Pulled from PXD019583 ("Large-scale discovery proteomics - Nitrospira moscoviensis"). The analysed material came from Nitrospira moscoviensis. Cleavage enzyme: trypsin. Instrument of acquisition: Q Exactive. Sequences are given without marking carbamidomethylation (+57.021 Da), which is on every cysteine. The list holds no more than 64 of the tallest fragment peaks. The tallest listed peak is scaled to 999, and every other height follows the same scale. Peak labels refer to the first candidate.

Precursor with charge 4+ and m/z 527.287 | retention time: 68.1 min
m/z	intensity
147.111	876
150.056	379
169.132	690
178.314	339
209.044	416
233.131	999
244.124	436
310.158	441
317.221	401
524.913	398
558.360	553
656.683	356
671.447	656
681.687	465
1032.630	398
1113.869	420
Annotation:
mz,ion
147.111,y1
317.221,y3
558.360,y5
671.447,y6
233.131,a2
Putative peptide: M(+15.99)LSEDKASHLAHVILQAVK
Assignment confidence: 60%
Observed mass: 2105.119 Da